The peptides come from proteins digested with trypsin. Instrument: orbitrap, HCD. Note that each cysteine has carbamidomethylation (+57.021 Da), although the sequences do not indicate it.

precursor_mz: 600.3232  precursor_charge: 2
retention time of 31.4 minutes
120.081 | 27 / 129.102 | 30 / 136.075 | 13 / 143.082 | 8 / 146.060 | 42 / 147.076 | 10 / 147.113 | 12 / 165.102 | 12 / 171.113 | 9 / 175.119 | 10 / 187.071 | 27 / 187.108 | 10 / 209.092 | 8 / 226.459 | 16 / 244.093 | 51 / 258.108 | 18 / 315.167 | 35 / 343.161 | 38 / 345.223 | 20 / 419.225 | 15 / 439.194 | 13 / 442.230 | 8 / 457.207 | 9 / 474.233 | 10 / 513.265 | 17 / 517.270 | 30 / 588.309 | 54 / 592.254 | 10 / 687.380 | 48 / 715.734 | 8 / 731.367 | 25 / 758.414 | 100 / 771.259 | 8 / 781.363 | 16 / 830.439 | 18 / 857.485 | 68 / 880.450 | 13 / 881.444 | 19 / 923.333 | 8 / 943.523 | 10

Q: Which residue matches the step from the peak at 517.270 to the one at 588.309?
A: It works out to 71.039, which fits alanine (A) (residue mass 71.037).

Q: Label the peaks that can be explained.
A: internal VA at 171.113; y1 at 175.119; b3 at 244.093; a4 at 315.167; b4 at 343.161; y3 at 345.223; b5 at 442.230; b6 at 513.265; y5 at 517.270; y6 at 588.309; y7 at 687.380; y8 at 758.414; y9 at 857.485

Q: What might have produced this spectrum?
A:
1. AGDVVAVAGDLGR, confident, 99%